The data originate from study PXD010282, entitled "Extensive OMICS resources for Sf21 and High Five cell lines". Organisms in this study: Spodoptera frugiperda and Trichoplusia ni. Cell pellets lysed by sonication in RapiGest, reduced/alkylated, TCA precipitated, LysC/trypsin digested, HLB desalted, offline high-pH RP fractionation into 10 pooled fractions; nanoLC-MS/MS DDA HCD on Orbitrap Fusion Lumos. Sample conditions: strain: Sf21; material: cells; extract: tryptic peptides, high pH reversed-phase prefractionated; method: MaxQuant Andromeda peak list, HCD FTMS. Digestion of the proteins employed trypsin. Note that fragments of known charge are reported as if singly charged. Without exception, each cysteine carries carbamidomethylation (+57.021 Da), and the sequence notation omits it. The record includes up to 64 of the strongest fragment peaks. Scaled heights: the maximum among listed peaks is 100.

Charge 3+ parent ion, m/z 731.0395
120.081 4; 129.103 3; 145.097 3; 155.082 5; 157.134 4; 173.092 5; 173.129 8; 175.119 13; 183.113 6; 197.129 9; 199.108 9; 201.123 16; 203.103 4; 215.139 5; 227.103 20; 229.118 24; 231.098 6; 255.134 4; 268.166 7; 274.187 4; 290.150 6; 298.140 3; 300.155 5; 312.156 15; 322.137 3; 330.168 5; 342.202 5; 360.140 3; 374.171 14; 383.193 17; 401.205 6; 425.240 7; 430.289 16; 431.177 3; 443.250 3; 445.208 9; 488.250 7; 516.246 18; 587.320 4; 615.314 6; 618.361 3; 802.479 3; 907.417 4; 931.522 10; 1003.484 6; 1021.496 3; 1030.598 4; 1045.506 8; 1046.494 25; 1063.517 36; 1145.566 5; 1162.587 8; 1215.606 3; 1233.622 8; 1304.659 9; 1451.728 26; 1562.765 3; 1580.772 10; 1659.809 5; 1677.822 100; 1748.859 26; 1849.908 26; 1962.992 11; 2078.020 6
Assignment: LDLTAPEFAAVPYEEDRVR (0.99)
PTMs: none
Error: +0.4 ppm
Explained intensity: 83%
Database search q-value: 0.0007
Stretches of unproven order: P12-D16
Peak labels:
y(14) 1677.82
y(8) 1063.52
y(12) 1451.73
y(15) 1748.86
y(16) 1849.91
y(8)-NH3 1046.49
b(2) 229.12
int(PE) 227.10
int(PEFAA) 516.25
a(2) 201.12
y(3) 430.29
int(DLT-H2O) 312.16
int(PEF) 374.17
y(1) 175.12
y(17) 1962.99
y(13) 1580.77
int(VP) 197.13
int(APEF) 445.21
y(11) 1304.66
int(PE-CO) 199.11
y(10) 1233.62
y(8)-H2O 1045.51
y(9) 1162.59
int(AVP) 268.17
b(4)-H2O 425.24
int(DLTA) 401.21
y(18) 2078.02
int(PEFAAV) 615.31
int(FAA) 290.15
int(LT) 215.14
int(DLT) 330.17
y(9)-NH3 1145.57
b(3) 342.20
y(14)-H2O 1659.81
int(TA) 173.09
int(TA-H2O) 155.08
imm(F) 120.08
y(2) 274.19
y(13)-H2O 1562.77
y(10)-H2O 1215.61
b(4) 443.25
int(APE) 298.14
int(TA-CO) 145.10